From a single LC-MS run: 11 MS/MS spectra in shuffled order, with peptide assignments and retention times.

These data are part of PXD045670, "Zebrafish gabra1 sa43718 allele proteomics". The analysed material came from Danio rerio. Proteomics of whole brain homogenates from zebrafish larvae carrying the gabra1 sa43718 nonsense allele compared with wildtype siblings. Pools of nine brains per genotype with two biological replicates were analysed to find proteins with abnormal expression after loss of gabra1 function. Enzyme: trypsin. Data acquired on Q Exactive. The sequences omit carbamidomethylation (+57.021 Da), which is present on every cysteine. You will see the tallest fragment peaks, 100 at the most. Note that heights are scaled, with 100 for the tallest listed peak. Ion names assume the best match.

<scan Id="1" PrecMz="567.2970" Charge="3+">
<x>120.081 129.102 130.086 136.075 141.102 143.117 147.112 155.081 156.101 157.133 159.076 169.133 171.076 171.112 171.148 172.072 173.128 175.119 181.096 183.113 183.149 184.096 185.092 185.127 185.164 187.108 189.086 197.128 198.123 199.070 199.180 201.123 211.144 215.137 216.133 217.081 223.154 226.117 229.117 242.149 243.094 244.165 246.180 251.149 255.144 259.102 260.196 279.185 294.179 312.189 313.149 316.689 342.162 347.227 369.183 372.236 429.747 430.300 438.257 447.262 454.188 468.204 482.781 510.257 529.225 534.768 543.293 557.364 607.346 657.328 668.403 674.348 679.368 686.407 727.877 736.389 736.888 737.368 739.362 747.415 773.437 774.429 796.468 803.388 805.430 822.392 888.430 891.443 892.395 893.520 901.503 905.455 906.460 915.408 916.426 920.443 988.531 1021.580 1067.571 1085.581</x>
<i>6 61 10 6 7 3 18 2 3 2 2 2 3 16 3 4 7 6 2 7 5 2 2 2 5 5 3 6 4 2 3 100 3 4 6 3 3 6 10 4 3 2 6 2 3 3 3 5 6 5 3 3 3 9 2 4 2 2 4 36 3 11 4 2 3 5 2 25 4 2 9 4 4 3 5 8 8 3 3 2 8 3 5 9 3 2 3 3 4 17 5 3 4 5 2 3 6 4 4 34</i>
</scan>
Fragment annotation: 147.112: y1+ +K, 246.180: y2+ +V, 347.227: y3+ +T, 557.364: y5+ +PI, 279.185: y5++, 686.407: y6+ +E, 773.437: y7+ +S, 901.503: y9+ +GA, 988.531: y10+ +S, 1085.581: y11+ +P, 543.293: y11++, 607.346: y12++ +K, 679.368: y14++ +GS, 736.389: y15++ +N, 229.117: b2+ +DL, 129.102: y1-H2O+, 130.086: y1-NH3+, 1067.571: y11-H2O+, 727.877: y15-NH3++, 201.123: a2+, 259.102: NGS internal, 294.179: PIT-H2O internal, 312.189: PIT internal, 313.149: PSGA internal, 529.225: PSGASE internal, 736.888: y15++ 13C
Top hit: DLNGSKPSGASEPITVK (0.90)
Probably co-isolated: LGAPQTHLGLK (2+, m/z 567.83): 171.112: b2+, 242.149: b3+, 260.196: y2+, 430.300: y4+, 668.403: y6+, 796.468: y7+, 893.520: y8+, 1021.580: y10+
RT: 110.0 min

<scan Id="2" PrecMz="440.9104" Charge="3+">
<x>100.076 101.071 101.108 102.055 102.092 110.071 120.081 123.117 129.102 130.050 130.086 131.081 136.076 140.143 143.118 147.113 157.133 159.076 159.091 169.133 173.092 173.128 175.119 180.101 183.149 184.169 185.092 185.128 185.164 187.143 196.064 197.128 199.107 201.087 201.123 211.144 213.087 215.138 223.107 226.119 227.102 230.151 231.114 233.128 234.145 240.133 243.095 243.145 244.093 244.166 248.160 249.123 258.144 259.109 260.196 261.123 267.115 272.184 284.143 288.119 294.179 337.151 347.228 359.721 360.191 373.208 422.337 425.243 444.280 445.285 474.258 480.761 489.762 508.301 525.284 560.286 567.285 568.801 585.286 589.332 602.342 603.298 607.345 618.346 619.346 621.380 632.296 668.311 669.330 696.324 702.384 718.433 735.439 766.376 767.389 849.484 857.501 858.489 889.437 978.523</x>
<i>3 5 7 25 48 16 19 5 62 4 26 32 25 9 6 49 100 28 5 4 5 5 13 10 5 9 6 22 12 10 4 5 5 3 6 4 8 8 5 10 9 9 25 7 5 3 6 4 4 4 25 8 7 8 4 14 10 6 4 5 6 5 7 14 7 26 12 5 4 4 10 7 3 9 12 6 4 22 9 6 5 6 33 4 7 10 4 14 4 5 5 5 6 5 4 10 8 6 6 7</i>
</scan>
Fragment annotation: 147.113: y1+ +K, 248.160: y2+ +T, 347.228: y3+ +V, 607.345: y5+ +PY, 735.439: y6+ +K, 849.484: y7+ +N, 425.243: y7++, 978.523: y8+ +E, 489.762: y8++, 525.284: y9++ +A, 568.801: y10++ +S, 185.128: b2+ +AL, 129.102: y1-H2O+, 130.086: y1-NH3+, 230.151: y2-H2O+, 589.332: y5-H2O+, 480.761: y8-H2O++, 560.286: y10-NH3++, 157.133: a2+, 244.166: a3+, 288.119: SAE internal, 360.191: PYV internal, 101.108: imm(K), 102.055: imm(E), 136.076: imm(Y)
Top hit: ALSAENKPYVTK (0.99)
RT: 88.0 min

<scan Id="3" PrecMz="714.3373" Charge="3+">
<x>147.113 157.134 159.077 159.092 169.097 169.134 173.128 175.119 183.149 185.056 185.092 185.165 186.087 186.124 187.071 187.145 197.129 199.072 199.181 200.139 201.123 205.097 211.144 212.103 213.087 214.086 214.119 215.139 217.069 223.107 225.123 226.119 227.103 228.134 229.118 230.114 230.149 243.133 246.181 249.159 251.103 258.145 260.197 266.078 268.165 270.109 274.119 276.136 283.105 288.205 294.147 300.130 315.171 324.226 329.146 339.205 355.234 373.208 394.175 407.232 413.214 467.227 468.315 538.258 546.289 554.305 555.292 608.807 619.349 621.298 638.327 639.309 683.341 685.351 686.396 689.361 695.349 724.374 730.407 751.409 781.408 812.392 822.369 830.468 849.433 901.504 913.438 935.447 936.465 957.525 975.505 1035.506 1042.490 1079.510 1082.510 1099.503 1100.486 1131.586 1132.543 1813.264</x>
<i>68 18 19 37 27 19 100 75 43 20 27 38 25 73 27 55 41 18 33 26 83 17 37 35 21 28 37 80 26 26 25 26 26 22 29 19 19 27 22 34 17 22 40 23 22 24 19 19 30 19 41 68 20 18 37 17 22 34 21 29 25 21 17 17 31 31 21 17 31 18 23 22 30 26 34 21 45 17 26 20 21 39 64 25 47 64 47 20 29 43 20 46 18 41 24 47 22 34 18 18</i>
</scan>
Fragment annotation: 147.113: y1+ +K, 294.147: y2+ +M[Oxidation], 407.232: y3+ +L, 554.305: y4+ +F, 683.341: y5+ +E, 812.392: y6+ +E, 913.438: y7+ +T, 1042.490: y8+ +E, 1099.503: y9+ +G, 300.130: b3+ +NGQ, 413.214: b4+ +L, 555.292: b6+ +AA, 230.149: y2-CH4SO+, 276.136: y2-H2O+, 619.349: y5-CH4SO+, 849.433: y7-CH4SO+, 1035.506: y9-CH4SO+, 283.105: b3-NH3+, 467.227: b5-NH3+, 538.258: b6-NH3+, 638.327: b7-H2O+, 639.309: b7-NH3+, 751.409: b8-H2O+, 1082.510: b12-NH3+
Top hit: NGQLAATIDSAGETEEFLM[Oxidation]K (0.99)
RT: 165.8 min

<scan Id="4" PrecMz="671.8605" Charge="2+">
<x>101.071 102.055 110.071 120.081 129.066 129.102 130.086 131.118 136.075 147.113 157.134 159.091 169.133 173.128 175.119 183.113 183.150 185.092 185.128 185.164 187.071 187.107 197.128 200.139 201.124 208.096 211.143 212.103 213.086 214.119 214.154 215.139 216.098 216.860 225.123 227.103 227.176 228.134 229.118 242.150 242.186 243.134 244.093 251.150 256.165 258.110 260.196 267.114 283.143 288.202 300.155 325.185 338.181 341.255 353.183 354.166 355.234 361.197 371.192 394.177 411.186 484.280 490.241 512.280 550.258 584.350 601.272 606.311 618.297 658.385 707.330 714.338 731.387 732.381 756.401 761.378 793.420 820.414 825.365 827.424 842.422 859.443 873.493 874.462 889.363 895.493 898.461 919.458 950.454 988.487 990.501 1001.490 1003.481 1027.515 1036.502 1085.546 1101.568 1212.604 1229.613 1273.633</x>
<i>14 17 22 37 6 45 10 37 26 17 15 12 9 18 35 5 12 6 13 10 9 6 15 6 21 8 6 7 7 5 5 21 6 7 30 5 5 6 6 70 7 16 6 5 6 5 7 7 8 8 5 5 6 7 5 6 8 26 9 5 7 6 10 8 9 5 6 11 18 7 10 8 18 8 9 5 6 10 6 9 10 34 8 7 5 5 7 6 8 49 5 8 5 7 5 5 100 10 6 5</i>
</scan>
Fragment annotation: 175.119: y1+ +R, 361.197: y2+ +W, 490.241: y3+ +E, 618.297: y4+ +Q, 731.387: y5+ +L, 859.443: y6+ +Q, 988.487: y7+ +E, 1101.568: y8+ +L, 1229.613: y9+ +Q, 242.150: b2+ +IQ, 355.234: b3+ +L, 484.280: b4+ +E, 601.272: y4-NH3+, 842.422: y6-NH3+, 1212.604: y9-NH3+, 606.311: y9-H2O++, 225.123: b2-NH3+, 214.154: a2+, 353.183: QLE-H2O internal, 371.192: QLE internal, 101.071: imm(Q), 102.055: imm(E), 159.091: imm(W)
Top hit: IQLEQLQEWR (0.99)
RT: 158.7 min

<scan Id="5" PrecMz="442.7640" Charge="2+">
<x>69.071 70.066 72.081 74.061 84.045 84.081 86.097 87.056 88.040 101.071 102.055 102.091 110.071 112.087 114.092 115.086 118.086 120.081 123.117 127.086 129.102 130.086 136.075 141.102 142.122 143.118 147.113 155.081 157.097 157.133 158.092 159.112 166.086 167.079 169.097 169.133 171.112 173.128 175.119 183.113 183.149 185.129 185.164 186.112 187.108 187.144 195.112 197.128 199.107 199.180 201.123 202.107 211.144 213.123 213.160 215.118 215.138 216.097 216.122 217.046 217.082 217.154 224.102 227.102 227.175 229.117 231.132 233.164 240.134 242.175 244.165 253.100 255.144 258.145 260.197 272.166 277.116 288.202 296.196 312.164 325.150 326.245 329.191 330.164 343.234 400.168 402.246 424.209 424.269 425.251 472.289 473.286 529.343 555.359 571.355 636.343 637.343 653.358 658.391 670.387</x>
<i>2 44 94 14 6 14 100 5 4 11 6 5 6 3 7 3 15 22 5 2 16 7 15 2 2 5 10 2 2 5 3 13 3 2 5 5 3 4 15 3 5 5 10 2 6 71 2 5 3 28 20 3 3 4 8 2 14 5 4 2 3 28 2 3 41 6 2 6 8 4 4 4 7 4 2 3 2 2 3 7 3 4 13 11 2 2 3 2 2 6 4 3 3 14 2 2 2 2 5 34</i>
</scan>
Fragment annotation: 175.119: y1+ +R, 329.191: y3+ +GP, 555.359: y5+ +LL, 670.387: y6+ +D, 215.138: b2+ +TL, 330.164: b3+ +D, 158.092: y1-NH3+, 255.144: y2-NH3+, 312.164: y3-NH3+, 425.251: y4-NH3+, 653.358: y6-NH3+, 197.128: b2-H2O+, 74.061: a1+, 187.144: a2+, 70.066: imm(P), 86.097: imm(L/I), 88.040: imm(D), 112.087: imm(R-NH3)
Top hit: TLDLLGPR (0.90)
RT: 144.5 min

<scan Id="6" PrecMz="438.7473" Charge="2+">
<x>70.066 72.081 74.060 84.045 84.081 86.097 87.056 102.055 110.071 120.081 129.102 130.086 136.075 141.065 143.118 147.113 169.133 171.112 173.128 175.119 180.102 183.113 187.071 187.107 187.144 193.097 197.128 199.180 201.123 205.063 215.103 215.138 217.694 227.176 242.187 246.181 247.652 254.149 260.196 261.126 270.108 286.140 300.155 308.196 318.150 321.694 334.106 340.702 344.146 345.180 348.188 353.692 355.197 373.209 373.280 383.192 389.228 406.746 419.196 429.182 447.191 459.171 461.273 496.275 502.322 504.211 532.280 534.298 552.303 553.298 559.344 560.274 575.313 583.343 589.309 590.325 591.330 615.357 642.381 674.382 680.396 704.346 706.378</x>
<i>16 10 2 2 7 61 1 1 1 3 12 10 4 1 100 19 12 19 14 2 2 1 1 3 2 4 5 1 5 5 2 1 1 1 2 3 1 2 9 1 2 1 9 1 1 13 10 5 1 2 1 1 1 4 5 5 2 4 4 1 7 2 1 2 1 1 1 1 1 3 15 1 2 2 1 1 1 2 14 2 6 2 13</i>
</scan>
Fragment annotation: 147.113: y1+ +K, 260.196: y2+ +I, 373.280: y3+ +I, 502.322: y4+ +E, 559.344: y5+ +G, 706.378: y6+ +M[Oxidation], 353.692: y6++, 171.112: b2+ +GL, 318.150: b3+ +M[Oxidation], 504.211: b5+ +GE, 129.102: y1-H2O+, 130.086: y1-NH3+, 242.187: y2-H2O+, 642.381: y6-CH4SO+, 321.694: y6-CH4SO++, 345.180: y6-NH3++, 254.149: b3-CH4SO+, 553.298: b6-CH4SO+, 143.118: a2+, 406.746: precursor-CH4SO++, 187.071: GE internal, 199.180: II-CO internal, 205.063: M[Oxidation]G internal, 227.176: II internal, 261.126: LM[Oxidation] internal, 300.155: GEI internal, 334.106: M[Oxidation]GE internal, 447.191: LM[Oxidation]GE internal, 84.045: imm(E-H2O), 84.081: imm(K-NH3), 86.097: imm(L/I), 102.055: imm(E)
Top hit: GLM[Oxidation]GEIIK (0.99)
RT: 112.8 min

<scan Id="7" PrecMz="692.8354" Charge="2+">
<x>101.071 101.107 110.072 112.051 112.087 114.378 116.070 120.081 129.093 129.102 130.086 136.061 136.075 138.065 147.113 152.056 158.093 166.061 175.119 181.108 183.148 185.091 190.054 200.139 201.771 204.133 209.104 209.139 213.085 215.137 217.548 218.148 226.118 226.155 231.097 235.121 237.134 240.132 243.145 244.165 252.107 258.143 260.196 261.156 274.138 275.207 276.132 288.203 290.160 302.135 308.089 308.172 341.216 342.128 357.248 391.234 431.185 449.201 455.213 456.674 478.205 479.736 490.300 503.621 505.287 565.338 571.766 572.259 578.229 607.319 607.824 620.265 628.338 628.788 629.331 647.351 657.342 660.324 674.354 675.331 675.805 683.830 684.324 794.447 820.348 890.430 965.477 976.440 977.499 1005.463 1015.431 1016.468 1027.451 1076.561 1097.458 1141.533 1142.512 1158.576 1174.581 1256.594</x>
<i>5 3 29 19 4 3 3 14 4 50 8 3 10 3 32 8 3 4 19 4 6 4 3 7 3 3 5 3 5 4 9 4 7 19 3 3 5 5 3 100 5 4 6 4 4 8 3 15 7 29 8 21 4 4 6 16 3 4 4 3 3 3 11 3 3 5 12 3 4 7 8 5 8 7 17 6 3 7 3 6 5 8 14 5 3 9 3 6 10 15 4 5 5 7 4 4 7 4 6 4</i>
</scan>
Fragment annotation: 175.119: y1+ +R, 288.203: y2+ +L, 647.351: y5+ +VME, 890.430: y7+ +NE, 1005.463: y8+ +D, 1142.512: y9+ +H, 571.766: y9++, 628.788: y10++ +N, 243.145: b2+ +KN, 1097.458: b9+, 158.093: y1-NH3+, 620.265: y10-NH3++, 226.118: b2-NH3+, 478.205: b4-NH3+, 820.348: b7-NH3+, 101.107: a1+, 683.830: precursor-H2O++, 684.324: precursor-NH3++, 110.072: imm(H), 112.087: imm(R-NH3)
Top hit: KNHDNEVMELR (0.99)
RT: 94.5 min

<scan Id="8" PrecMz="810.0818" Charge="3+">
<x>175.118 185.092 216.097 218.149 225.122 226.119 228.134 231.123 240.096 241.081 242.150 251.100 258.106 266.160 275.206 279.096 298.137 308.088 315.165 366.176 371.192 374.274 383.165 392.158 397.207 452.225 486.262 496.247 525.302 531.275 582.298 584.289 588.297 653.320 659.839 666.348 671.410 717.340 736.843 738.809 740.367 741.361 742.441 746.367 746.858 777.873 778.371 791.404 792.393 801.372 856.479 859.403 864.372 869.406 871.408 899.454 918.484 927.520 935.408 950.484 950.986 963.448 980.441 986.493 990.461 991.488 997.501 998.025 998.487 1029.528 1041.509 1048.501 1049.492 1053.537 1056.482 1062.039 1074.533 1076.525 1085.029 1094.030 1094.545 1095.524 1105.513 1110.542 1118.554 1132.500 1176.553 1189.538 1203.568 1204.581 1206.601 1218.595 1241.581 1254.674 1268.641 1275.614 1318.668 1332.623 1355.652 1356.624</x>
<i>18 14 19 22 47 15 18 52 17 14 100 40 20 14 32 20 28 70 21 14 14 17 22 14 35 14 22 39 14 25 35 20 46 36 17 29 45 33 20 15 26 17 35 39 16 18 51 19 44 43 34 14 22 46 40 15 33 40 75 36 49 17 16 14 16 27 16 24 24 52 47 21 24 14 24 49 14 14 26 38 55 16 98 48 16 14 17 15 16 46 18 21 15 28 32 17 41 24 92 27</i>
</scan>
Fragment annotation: 275.206: y2+ +KK, 374.274: y3+ +V, 671.410: y6+ +PAE, 742.441: y7+ +A, 856.479: y8+ +N, 927.520: y9+ +A, 1074.533: y10+ +M[Oxidation], 1318.668: y12+ +PF, 659.839: y12++, 717.340: y13++ +D, 950.484: y17++, 1029.528: y19++ +SA, 1094.030: y20++ +E, 242.150: b2+ +LQ, 371.192: b3+ +E, 740.367: b7+, 1110.542: b10+ +RVD, 963.448: b18++, 1204.581: y11-NH3+, 1254.674: y12-CH4SO+, 918.484: y17-CH4SO++, 1062.039: y20-CH4SO++, 1085.029: y20-H2O++, 225.122: b2-NH3+, 777.873: b14-H2O++, 778.371: b14-NH3++, 298.137: PAE internal, 392.158: PFM[Oxidation] internal, 397.207: PAEV internal, 525.302: PAEVK internal, 582.298: PNRVD internal, 950.986: y17++ 13C
Top hit: LQESAPNRVDPFM[Oxidation]ANAPAEVKK (0.99)
Probably co-isolated: GAGTGGLGLAM[Oxidation]EGPSEAK (2+, m/z 809.89): 218.149: y2+, 531.275: y5+, 588.297: y6+, 864.372: y8+, 935.408: y9+, 1105.513: y11+, 1218.595: y12+, 1275.614: y13+
RT: 123.1 min

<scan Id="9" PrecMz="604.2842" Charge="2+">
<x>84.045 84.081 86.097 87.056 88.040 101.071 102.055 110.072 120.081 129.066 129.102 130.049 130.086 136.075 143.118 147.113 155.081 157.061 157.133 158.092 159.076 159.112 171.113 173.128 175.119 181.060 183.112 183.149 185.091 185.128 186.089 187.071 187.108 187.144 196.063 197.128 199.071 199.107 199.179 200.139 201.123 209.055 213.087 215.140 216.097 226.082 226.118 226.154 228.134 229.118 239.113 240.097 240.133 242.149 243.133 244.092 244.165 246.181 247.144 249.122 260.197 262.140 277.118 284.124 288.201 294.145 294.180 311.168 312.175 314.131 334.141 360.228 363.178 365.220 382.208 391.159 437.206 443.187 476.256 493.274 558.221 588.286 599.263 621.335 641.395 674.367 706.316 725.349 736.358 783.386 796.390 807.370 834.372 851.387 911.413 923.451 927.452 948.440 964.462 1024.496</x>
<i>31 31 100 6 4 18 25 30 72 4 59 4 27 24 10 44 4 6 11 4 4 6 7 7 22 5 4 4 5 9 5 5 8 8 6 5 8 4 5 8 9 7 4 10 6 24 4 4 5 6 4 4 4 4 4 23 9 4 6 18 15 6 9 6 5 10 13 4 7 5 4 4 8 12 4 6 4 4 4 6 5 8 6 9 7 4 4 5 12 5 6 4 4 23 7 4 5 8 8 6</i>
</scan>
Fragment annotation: 147.113: y1+ +K, 294.180: y2+ +F, 365.220: y3+ +A, 493.274: y4+ +Q, 621.335: y5+ +Q, 311.168: y5++, 736.358: y6+ +D, 851.387: y7+ +D, 964.462: y8+ +L, 244.092: b2+ +EN, 129.102: y1-H2O+, 130.086: y1-NH3+, 476.256: y4-NH3+, 834.372: y7-NH3+, 226.082: b2-H2O+, 102.055: a1+, 216.097: a2+, 443.187: DQQA internal, 84.045: imm(E-H2O), 84.081: imm(K-NH3), 86.097: imm(L/I), 87.056: imm(N), 88.040: imm(D), 101.071: imm(Q), 120.081: imm(F)
Top hit: ENLDDQQAFK (0.99)
RT: 111.3 min

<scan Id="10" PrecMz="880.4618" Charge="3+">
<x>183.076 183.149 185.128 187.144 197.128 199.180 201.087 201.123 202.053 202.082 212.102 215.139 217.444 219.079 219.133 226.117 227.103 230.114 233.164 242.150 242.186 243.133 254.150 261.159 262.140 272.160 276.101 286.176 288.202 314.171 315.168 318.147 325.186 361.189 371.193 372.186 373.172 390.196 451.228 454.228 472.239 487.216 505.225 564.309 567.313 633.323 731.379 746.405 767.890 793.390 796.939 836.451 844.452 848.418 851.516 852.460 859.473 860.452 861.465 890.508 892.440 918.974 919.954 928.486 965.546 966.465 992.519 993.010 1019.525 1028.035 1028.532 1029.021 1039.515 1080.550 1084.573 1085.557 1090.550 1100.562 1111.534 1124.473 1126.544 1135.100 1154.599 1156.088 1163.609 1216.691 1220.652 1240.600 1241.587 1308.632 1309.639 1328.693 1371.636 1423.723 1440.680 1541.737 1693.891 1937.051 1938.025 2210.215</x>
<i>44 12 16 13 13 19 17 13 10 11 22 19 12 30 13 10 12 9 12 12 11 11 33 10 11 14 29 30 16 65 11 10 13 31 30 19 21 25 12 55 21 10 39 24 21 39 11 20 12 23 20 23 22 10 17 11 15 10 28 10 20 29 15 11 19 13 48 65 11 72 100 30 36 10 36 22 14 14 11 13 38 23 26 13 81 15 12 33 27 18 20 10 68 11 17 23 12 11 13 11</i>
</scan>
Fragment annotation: 262.140: y2+ +DK, 390.196: y3+ +Q, 505.225: y4+ +D, 633.323: y5+ +K, 746.405: y6+ +I, 1216.691: y10+, 796.939: y13++ +YGR, 861.465: y14++ +E, 918.974: y15++ +D, 992.519: y16++ +F, 1028.035: y17++ +A, 1084.573: y18++ +L, 1135.100: y19++ +T, 1163.609: y20++ +G, 201.087: b2+ +[Acetyl]-SA, 314.171: b3+ +L, 371.193: b4+ +G, 472.239: b5+ +T, 372.186: y3-H2O+, 373.172: y3-NH3+, 487.216: y4-H2O+, 852.460: y14-H2O++, 1019.525: y17-NH3++, 1154.599: y20-H2O++, 183.076: b2-H2O+, 454.228: b5-H2O+, 567.313: b6-H2O+, 286.176: a3+, 242.150: ALG internal, 254.150: LGT-H2O internal, 272.160: LGT internal, 1028.532: y17++ 13C
Top hit: [Acetyl]-SALGTLAFDEYGRPFIIIKDQDK (0.99)
RT: 175.8 min

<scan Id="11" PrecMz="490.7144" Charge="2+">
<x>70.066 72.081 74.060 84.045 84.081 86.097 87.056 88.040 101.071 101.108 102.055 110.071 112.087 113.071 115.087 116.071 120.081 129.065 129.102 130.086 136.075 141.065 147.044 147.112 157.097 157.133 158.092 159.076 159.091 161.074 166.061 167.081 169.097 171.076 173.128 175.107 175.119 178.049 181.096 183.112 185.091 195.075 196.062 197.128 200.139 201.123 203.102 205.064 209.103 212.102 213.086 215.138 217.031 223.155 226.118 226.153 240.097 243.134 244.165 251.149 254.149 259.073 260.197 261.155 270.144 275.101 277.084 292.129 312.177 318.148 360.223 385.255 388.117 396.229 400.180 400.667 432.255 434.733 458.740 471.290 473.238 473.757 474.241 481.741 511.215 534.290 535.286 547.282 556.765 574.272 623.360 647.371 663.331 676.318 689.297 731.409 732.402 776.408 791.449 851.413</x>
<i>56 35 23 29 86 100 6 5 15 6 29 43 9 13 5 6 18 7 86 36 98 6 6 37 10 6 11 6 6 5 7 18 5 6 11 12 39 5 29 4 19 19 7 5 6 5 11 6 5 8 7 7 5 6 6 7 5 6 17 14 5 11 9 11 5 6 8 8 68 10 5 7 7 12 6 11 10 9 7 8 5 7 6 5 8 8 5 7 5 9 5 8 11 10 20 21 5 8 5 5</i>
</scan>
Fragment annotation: 175.119: y1+ +R, 312.177: y2+ +H, 574.272: y4+ +FD, 689.297: y5+ +D, 292.129: b2+ +YQ, 158.092: y1-NH3+, 400.180: y6-H2O++, 400.667: y6-NH3++, 275.101: b2-NH3+, 84.045: imm(Q-NH3), 88.040: imm(D), 101.071: imm(Q), 110.071: imm(H), 112.087: imm(R-NH3), 120.081: imm(F), 136.075: imm(Y)
Top hit: YQDFDHR (0.95)
RT: 80.7 min